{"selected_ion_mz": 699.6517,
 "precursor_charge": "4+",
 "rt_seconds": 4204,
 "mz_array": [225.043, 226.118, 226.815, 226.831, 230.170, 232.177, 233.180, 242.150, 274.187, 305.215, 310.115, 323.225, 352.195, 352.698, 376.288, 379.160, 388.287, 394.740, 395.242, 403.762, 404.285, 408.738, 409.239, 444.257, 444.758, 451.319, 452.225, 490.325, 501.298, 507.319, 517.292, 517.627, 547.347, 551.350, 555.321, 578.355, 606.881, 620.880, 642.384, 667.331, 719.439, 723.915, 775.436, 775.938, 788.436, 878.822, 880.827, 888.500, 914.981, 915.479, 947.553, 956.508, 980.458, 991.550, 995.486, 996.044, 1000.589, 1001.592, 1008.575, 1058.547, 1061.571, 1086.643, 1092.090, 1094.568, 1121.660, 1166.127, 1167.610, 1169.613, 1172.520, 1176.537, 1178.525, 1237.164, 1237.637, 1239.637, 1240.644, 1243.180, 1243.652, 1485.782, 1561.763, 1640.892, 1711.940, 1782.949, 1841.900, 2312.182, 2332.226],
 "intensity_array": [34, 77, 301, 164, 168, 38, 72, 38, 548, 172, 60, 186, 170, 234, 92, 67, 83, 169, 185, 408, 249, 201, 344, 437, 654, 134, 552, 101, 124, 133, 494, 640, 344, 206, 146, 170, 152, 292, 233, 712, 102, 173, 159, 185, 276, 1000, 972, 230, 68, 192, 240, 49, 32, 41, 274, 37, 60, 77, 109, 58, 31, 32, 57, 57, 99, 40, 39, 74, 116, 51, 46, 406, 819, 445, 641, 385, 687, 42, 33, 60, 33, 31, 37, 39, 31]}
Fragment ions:
tag ion 305.215
y4^2 403.762
b3^2 507.319
b5^2 578.355
b7^2 642.384
b8^2 723.915
b9^2 788.436
y15^2 956.508
y6-17 991.550
y6 1008.575
y7 1121.660
y12 1640.892
y13 1711.940
Rank 1: [TMTpro]-FK[TMTpro]EAAGAYEVLSDAQK[TMTpro]R
Conf.: fairly confident
Other candidates: none
PTMs: a TMTpro tag on the N-terminus, a TMTpro tag on K2 and a TMTpro tag on K16; Precursor mass error: -0.8 ppm; Bonds covered: 10 of 16; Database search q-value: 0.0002; Species: Bdellovibrio bacteriovorus; Residues whose order the peaks leave open: F1-K2, G6-A7, S12-D13, A14-R17

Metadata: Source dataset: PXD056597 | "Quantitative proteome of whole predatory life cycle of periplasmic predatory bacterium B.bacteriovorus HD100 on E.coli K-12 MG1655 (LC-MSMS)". Species: Bdellovibrio bacteriovorus HD100. Conditions of this sample: strain: HD100 and K-12 MG1655; material: cell pellet; genotype: wild type; medium: Ca/HEPES buffer. Digestion protease: trypsin. The instrument used was Orbitrap Fusion Lumos.